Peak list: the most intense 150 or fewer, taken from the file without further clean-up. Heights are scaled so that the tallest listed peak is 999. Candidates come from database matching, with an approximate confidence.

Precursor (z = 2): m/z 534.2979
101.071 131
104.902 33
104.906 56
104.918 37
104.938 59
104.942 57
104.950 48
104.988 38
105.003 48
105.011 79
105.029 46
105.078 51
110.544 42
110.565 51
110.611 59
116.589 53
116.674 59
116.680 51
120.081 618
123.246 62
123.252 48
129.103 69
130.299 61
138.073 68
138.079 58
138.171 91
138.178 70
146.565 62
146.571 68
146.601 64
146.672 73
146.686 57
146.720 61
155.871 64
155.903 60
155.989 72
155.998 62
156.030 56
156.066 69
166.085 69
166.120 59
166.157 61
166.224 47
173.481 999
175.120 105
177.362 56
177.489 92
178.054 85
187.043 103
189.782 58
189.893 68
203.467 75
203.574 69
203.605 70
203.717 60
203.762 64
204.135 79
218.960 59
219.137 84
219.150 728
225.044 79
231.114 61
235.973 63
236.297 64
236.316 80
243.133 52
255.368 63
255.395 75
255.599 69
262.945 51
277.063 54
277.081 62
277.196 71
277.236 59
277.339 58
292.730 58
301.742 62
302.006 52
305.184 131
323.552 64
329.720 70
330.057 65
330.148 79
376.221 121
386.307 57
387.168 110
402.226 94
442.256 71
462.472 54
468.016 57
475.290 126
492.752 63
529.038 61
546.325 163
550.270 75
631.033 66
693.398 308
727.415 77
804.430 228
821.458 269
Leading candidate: FVQFAVATGK (99%)
Mods: none
Molecular formula: C51H78N12O13
Cleavages seen: 7 of 9
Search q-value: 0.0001
From protein: 3-oxoacyl-[acyl-carrier-protein] synthase 2 (fabF, Q72CS9)
Protein positions: 74-83
Protein's organism: Nitratidesulfovibrio vulgaris
Residues whose order the peaks leave open: F1-V2, G9-K10
Peak annotations:
m/z 101.071: Q immonium
m/z 120.081: F immonium
m/z 129.103: y1-H2O
m/z 204.135: y2
m/z 219.150: a2
m/z 305.184: y3
m/z 376.221: y4
m/z 402.226: y8-H2O++
m/z 475.290: y5
m/z 546.325: y6
m/z 693.398: y7
m/z 804.430: y8-NH3
m/z 821.458: y8

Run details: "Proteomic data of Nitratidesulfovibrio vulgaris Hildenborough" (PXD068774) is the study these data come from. The sample originates from Nitratidesulfovibrio vulgaris str. Hildenborough. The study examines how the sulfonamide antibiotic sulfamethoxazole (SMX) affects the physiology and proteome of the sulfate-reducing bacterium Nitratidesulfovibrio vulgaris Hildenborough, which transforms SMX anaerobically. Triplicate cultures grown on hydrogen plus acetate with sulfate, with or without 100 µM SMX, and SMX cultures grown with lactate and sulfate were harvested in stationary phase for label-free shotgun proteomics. Sample details: strain: Hildenborough DSM 644; material: whole cell pellet; treatment: no sulfamethoxazole; dose: 0 µM; medium: hydrogen, acetate, sulfate; time: day 31, late stationary phase; extract: tryptic digest of crude extract. Proteins were proteolysed with trypsin. Instrument: Orbitrap Fusion (fragmentation by HCD).